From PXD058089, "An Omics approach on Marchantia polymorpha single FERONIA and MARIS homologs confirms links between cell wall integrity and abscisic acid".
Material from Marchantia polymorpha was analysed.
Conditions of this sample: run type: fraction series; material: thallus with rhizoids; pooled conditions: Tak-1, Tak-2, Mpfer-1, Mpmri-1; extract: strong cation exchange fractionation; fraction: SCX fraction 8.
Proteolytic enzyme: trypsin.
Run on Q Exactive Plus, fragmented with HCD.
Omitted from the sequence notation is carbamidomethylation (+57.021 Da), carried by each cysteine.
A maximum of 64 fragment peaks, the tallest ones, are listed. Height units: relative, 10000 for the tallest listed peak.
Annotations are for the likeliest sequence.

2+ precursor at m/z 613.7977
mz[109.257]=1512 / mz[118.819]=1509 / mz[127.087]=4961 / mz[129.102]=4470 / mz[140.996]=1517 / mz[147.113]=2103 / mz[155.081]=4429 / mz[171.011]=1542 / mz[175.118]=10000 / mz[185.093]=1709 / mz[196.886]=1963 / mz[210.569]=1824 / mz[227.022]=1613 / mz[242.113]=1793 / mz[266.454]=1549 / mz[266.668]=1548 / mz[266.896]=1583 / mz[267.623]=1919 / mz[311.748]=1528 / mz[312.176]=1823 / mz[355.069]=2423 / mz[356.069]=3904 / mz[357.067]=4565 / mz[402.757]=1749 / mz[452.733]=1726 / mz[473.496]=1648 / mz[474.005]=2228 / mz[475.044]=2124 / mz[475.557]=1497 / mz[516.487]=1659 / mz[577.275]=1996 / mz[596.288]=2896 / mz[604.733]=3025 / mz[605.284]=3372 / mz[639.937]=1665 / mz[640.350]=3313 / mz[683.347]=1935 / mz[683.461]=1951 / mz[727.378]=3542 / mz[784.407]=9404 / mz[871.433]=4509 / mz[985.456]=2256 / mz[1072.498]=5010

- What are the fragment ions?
  a2 127.087
b2 155.081
y1 175.118
int. PS 185.093
b3 242.113
y2 312.176
precursor-NH3++ 605.284
y6 640.350
y7 727.378
y8 784.407
y9 871.433
y11 1072.498

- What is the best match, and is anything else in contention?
  GPSNSGSGSALHR - near certain, 99%

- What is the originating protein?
  Conserved oligomeric Golgi complex subunit 5 (AXG93_2145s1930, A0A176VZR9), residues 16 to 28.

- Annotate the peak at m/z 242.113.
  The peak at m/z 242.113 belongs to b3, i.e. the first 3 residues (GPS), charge 1+.

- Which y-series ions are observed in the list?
  y1, y2, y6, y7, y8, y9 and y11.

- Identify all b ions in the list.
  b2 and b3.